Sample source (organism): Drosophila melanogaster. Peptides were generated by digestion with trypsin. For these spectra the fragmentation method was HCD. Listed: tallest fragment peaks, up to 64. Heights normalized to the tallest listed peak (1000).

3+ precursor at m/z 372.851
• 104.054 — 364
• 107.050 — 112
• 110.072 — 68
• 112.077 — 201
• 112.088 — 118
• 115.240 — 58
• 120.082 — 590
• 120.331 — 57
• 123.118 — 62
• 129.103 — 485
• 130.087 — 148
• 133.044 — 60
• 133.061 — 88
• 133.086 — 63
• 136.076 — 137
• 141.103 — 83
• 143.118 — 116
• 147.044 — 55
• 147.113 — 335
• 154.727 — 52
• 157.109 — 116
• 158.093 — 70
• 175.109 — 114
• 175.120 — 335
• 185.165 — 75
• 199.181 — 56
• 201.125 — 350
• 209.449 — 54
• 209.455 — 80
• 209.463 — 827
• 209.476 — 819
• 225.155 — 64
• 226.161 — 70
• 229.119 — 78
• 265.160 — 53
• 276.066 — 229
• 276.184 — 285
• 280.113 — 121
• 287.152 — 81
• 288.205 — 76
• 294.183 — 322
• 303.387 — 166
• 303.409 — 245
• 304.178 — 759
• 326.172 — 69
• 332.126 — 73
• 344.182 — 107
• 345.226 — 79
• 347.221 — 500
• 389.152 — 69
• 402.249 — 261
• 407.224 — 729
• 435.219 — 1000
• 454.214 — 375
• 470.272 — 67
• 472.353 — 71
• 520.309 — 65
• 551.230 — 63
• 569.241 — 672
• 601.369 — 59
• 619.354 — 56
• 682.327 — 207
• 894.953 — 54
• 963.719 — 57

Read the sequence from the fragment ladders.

The precursor's neutral mass is 1115.531 Da, given m/z 372.851 and charge 3+.

y ladder, starting at 19.018 for water plus a proton, read from the C-terminus:
y1 147.113: +128.095 = K
y2 294.183: +147.070 = F
y3 454.214: +160.031 = C(+57.02)
y4 569.241: +115.027 = D
y5 682.327: +113.086 = L/I
Last y ion to whole peptide (MH+): 434.21 = unidentified residues

b ladder as read from the N-terminus, with a proton (1.007) as the base:
b2 304.178: +303.171 = tentatively F + R, order unknown
b3 435.219: +131.041 = M

Together the steps give {303.171}MLDC[Carbamidomethyl]FK, with each open stretch written as its mass. L = Leu or Ile.

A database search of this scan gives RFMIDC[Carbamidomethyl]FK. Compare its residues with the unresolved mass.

303.171: RF, 303.170 by calculation
The peptide's calculated mass is 1115.526 Da.

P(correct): 99%
Assignments: 104.054 is imm(M), 112.088 is imm(R-NH3), 120.082 is imm(F), 129.103 is y1-H2O, 130.087 is y1-NH3, 133.044 is imm(C(cam)), 147.113 is y1, 201.125 is internal ID-CO, 229.119 is internal ID, 276.066 is internal DC[Carbamidomethyl], 276.184 is a2, 287.152 is b2-NH3, 294.183 is y2, 304.178 is b2, 389.152 is internal IDC[Carbamidomethyl], 407.224 is a3, 435.219 is b3, 454.214 is y3, 551.230 is y4-H2O, 569.241 is y4, 682.327 is y5